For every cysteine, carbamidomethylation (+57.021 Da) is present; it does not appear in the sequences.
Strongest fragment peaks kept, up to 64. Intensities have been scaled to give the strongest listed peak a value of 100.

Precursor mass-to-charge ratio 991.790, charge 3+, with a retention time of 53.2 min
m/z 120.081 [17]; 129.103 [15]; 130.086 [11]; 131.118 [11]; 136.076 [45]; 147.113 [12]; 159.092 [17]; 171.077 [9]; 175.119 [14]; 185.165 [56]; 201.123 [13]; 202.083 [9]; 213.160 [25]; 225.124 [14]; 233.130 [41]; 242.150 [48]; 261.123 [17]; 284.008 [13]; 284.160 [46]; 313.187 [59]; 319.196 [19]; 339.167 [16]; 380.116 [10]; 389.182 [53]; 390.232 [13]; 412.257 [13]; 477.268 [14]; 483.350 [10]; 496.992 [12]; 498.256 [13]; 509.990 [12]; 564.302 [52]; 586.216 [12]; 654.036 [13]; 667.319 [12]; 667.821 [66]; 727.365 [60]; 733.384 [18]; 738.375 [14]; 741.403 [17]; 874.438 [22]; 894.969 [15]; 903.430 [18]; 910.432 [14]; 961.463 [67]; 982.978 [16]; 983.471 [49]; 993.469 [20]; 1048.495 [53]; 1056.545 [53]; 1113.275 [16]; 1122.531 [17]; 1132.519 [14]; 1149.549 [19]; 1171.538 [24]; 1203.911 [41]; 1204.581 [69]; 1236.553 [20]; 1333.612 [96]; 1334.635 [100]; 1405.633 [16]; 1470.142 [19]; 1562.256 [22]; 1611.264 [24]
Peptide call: QAVMCIISTIM(ox)ESCPSTSSFYSSATAK
Est. probability: 0.45
Could also be: QAVM(ox)CIISTIMESCPSTSSFYSSATAK [0.40]
Localization is not certain.
Species: Homo sapiens | Measured neutral mass: 2972.348 Da
Labelled peaks, taking the likeliest candidate:
m/z 120.081 [17] [imm. F]; 129.103 [15] [y1-H2O]; 130.086 [11] [y1-NH3]; 131.118 [11] [?]; 136.076 [45] [imm. Y]; 147.113 [12] [y1]; 159.092 [17] [?]; 171.077 [9] [?]; 175.119 [14] [?]; 185.165 [56] [?]; 201.123 [13] [y2-NH3]; 202.083 [9] [?]; 213.160 [25] [?]; 225.124 [14] [?]; 233.130 [41] [?]; 242.150 [48] [?]; 261.123 [17] [?]; 284.008 [13] [?]; 284.160 [46] [?]; 313.187 [59] [?]; 319.196 [19] [y3]; 339.167 [16] [?]; 380.116 [10] [?]; 389.182 [53] [?]; 390.232 [13] [y4]; 412.257 [13] [?]; 477.268 [14] [y5]; 483.350 [10] [?]; 496.992 [12] [?]; 498.256 [13] [?]; 509.990 [12] [?]; 564.302 [52] [y6]; 586.216 [12] [?]; 654.036 [13] [?]; 667.319 [12] [y13(2+)]; 667.821 [66] [?]; 727.365 [60] [y7]; 733.384 [18] [?]; 738.375 [14] [?]; 741.403 [17] [?]; 874.438 [22] [y8]; 894.969 [15] [?]; 903.430 [18] [b8]; 910.432 [14] [?]; 961.463 [67] [y9]; 982.978 [16] [?]; 983.471 [49] [?]; 993.469 [20] [?]; 1048.495 [53] [y10]; 1056.545 [53] [?]; 1113.275 [16] [?]; 1122.531 [17] [?]; 1132.519 [14] [y11-NH3]; 1149.549 [19] [y11]; 1171.538 [24] [?]; 1203.911 [41] [?]; 1204.581 [69] [?]; 1236.553 [20] [y12]; 1333.612 [96] [y13]; 1334.635 [100] [?]; 1405.633 [16] [?]; 1470.142 [19] [?]; 1562.256 [22] [?]; 1611.264 [24] [?]

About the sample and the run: Sample organism: Homo sapiens. Fragment ions were generated by HCD.